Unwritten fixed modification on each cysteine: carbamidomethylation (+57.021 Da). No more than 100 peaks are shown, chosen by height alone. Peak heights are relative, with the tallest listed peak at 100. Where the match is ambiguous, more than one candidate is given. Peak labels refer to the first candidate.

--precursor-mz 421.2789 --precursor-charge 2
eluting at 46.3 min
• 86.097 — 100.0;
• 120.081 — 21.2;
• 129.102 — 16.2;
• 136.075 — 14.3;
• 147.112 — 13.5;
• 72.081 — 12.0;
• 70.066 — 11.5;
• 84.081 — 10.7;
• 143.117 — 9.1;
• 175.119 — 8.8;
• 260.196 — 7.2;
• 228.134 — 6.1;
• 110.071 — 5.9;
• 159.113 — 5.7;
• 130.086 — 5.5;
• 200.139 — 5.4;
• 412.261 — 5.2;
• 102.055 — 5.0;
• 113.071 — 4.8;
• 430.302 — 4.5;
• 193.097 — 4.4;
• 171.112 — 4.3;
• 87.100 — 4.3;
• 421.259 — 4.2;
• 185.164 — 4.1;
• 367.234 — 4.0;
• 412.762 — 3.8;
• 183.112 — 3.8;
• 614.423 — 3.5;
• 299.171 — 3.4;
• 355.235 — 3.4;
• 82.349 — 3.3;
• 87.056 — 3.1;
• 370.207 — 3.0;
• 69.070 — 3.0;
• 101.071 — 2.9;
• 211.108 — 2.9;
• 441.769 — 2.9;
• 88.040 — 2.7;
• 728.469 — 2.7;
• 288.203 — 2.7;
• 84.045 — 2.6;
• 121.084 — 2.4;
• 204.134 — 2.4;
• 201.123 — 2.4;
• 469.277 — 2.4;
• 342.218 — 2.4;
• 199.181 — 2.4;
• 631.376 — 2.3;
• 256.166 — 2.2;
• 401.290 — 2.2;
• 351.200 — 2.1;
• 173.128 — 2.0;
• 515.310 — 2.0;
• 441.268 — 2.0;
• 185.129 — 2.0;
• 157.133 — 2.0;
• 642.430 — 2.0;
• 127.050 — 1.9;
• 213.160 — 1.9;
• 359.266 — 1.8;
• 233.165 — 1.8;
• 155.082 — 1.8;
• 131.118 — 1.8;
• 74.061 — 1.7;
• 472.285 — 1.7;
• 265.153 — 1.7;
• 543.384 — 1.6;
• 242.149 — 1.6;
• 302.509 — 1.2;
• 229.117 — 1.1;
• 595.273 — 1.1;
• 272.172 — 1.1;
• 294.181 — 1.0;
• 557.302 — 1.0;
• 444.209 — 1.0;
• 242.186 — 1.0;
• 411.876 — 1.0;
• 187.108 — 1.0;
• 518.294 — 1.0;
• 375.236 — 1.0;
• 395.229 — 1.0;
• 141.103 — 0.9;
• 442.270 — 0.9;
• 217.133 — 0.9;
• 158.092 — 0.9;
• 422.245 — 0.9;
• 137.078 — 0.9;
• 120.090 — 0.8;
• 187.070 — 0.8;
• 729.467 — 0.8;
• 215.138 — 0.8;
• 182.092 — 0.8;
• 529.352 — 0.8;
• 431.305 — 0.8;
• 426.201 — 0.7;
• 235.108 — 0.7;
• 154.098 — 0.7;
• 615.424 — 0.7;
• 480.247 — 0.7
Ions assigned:
| m/z | ion |
|---|---|
| 147.112 | y1 +K |
| 260.196 | y2 +I |
| 359.266 | y3 +V |
| 430.302 | y4 +A |
| 543.384 | y5 +I |
| 614.423 | y6 +A |
| 728.469 | y7 +N |
| 228.134 | b2 +IN |
| 299.171 | b3 +A |
| 412.261 | b4 +I |
| 129.102 | y1-H2O |
| 130.086 | y1-NH3 |
| 242.186 | y2-H2O |
| 211.108 | b2-NH3 |
| 395.229 | b4-NH3 |
| 200.139 | a2 |
| 143.117 | internal-AV-CO |
| 157.133 | internal-AI-CO |
| 171.112 | internal-AV |
| 185.129 | internal-AI |
| 185.164 | internal-VI-CO |
| 213.160 | internal-VI |
| 256.166 | internal-AIA |
| 355.235 | internal-AIAV |
| 370.207 | internal-NAIA |
| 72.081 | immonium V |
| 84.081 | immonium K-NH3 |
| 86.097 | immonium L/I |
| 87.056 | immonium N |
| 87.100 | immonium L/I M+1 |
| 431.305 | y4 M+1 |
| 615.424 | y6 M+1 |
| 729.467 | y7 M+1 |
Leading candidate: INAIAVIK - 99%
Molecular formula: C39H72N10O10; Error: -0.0 ppm; From protein: Malectin domain-containing protein (A0A7M7PY66); Residues whose order the peaks leave open: none
Further peaks fit a co-eluting peptide: GKEEILDEFGK (3+), giving y2 204.134, y3 351.200, b4 444.209, y4 480.247, y5 595.273

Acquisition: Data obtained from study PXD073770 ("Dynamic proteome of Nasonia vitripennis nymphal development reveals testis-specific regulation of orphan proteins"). The material is from Nasonia vitripennis. The proteins underwent trypsin digestion. Acquired on Q Exactive HF.